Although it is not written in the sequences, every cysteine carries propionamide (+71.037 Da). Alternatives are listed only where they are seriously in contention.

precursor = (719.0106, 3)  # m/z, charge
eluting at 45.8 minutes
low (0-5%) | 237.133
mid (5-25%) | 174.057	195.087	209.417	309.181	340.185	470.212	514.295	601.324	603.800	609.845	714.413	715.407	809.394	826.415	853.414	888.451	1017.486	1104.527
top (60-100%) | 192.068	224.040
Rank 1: GHFQPLENQSECLSPELR (confidence 99%)
PTMs: only the fixed ones | Elemental formula: C92H143N27O31S | Theoretical neutral mass: 2154.0164 Da | Precursor mass error: -3.0 ppm | Cleavages seen: 9 of 17 | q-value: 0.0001 | Measured neutral mass: 2154.010 Da | Order not fixed by the main ion series: G1-H2, F3-Q4, P5-E7, N8-Q9, P15-R18
Marked peaks: b2 (195.087) | internal-PLE (340.185) | b4 (470.212) | y4 (514.295) | y5 (601.324) | y6 (714.413) | b7 (809.394) | y7 (888.451) | y8 (1017.486) | y9 (1104.527)

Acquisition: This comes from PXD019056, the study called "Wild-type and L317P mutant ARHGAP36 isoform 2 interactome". Sample from Mus musculus. Sample conditions: strain: NIH-3T3; material: fibroblast cells; treatment: retroviral transduction of ARHGAP36-LAP; time: 24 hours after transduction; medium: DMEM with 10% calf serum; extract: LAP tandem affinity purification (anti-GFP and S-protein beads), on-bead digest. The proteins underwent trypsin digestion.